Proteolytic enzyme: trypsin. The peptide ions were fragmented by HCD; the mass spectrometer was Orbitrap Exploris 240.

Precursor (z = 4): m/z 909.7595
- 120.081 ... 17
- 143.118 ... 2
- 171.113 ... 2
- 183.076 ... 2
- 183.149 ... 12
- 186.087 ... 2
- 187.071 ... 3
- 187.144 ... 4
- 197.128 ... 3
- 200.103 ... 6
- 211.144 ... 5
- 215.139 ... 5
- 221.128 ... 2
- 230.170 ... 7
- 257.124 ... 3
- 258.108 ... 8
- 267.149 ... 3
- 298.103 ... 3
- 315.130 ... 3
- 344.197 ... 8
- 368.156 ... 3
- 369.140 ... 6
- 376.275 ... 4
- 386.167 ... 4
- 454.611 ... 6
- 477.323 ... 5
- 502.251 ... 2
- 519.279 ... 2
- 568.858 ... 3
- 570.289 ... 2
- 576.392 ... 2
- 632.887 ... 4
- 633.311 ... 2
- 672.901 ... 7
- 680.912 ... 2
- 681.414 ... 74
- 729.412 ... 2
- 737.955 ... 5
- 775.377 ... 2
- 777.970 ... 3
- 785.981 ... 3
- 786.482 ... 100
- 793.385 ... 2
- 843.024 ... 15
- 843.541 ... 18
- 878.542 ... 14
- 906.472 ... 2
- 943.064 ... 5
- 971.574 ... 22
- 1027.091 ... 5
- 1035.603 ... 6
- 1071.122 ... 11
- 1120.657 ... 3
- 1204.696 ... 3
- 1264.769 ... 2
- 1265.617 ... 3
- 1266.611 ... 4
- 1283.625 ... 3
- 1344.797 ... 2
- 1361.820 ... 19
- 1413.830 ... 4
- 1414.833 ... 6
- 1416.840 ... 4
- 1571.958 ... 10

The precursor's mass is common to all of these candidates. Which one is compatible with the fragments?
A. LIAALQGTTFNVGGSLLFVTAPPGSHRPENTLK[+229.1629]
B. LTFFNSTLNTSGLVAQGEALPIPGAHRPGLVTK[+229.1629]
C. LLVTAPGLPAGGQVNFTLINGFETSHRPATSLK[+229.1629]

B = LTFFNSTLNTSGLVAQGEALPIPGAHRPGLVTK[+229.1629]. Matched fragment ions of the b and y series: 1 for A, 22 for B and 2 for C.

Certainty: secure, 99%
Annotation: 376.275 [y1+]; 477.323 [y2+]; 576.392 [y3+]; 843.541 [y6+]; 568.858 [y8++]; 1264.769 [y10+]; 632.887 [y10++]; 1361.820 [y11+]; 681.414 [y11++]; 454.611 [y11+++]; 737.955 [y12++]; 1571.958 [y13+]; 786.482 [y13++]; 843.024 [y14++]; 878.542 [y15++]; 943.064 [y16++]; 971.574 [y17++]; 1035.603 [y18++]; 1071.122 [y19++]; 1120.657 [y20++]; 215.139 [b2+]; 1283.625 [b12+]; 1344.797 [y11-NH3+]; 672.901 [y11-NH3++]; 777.970 [y13-NH3++]; 1027.091 [y18-NH3++]; 197.128 [b2-H2O+]; 344.197 [b3-H2O+]; 793.385 [b7-H2O+]; 906.472 [b8-H2O+]; 1265.617 [b12-H2O+]; 187.144 [a2+]; 143.118 [int. GL-CO]; 171.113 [int. GL]; 183.149 [int. LP-CO]; 186.087 [int. QG]; 187.071 [int. GE]; 200.103 [int. AQ]; 211.144 [int. LP]; 257.124 [int. AQG]; 258.108 [int. GEA]; 315.130 [int. QGE]; 386.167 [int. AQGE]; 519.279 [int. PGAHR]; 120.081 [imm F]; 230.170 [cleaved tag]; 1266.611 [b12-H2O+ isotope]